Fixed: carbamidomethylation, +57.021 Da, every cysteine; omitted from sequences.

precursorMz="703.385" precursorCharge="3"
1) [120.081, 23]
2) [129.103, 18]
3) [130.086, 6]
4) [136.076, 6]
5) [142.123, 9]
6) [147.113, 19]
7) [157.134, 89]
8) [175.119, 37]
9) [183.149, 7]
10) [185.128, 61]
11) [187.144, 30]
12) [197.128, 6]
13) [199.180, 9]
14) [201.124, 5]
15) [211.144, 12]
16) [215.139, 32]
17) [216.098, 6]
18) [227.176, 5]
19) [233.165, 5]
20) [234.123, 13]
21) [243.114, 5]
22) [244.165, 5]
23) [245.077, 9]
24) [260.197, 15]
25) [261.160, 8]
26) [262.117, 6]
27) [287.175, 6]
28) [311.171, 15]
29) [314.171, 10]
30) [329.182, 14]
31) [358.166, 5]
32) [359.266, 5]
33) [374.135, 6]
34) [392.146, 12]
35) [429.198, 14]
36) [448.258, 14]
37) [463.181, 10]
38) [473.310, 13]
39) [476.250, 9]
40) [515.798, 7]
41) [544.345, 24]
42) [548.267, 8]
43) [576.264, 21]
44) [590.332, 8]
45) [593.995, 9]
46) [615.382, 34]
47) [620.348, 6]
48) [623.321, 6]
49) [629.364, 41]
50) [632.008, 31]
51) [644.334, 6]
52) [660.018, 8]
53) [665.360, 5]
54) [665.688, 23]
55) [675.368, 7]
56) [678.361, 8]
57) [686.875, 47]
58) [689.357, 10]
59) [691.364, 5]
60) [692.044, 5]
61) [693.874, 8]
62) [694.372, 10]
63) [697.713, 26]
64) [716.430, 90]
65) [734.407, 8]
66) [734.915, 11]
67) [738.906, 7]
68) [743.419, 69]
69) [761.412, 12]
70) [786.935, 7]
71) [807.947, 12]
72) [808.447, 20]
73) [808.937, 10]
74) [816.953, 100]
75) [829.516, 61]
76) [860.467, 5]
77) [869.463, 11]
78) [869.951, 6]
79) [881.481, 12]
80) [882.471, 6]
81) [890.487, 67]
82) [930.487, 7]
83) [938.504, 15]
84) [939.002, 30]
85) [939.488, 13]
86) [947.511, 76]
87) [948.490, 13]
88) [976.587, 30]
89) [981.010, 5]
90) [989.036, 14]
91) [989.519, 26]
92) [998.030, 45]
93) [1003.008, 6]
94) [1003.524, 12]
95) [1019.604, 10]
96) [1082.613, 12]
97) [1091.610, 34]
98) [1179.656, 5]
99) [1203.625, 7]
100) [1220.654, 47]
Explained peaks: 120.081 -> imm(F), 175.119 -> y1, 187.144 -> a2, 197.128 -> b2-H2O, 199.180 -> int IL-CO, 215.139 -> b2, 216.098 -> int TN, 227.176 -> int IL, 233.165 -> int FI-CO, 234.123 -> int NF-CO, 261.160 -> int FI, 262.117 -> int NF, 311.171 -> b3-H2O, 329.182 -> b3, 448.258 -> a4, 476.250 -> b4, 515.798 -> y8++, 593.995 -> y14+++, 623.321 -> b5, 629.364 -> y10++, 632.008 -> y15+++, 665.688 -> y16+++, 678.361 -> y11-NH3++, 686.875 -> y11++, 697.713 -> prec-NH3+++, 734.407 -> y12-H2O++, 743.419 -> y12++, 761.412 -> y6, 807.947 -> y13-H2O++, 808.447 -> y13-NH3++, 816.953 -> y13++, 881.481 -> y14-H2O++, 890.487 -> y14++, 938.504 -> y15-H2O++, 939.002 -> y15-NH3++, 947.511 -> y15++, 989.036 -> y16-H2O++, 989.519 -> y16-NH3++, 998.030 -> y16++
Ranking:
1. ITNFFIDNILRPEFGRR (confidence 0.99)
Modifications: none; Elemental formula: C97H150N28O25; Monoisotopic mass: 2107.1327 Da

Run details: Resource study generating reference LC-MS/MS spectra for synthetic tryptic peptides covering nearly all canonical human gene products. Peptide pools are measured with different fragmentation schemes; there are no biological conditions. Conditions of this sample: run type: standard. Which fragmentation method? HCD. Sample: chemically synthesised peptides.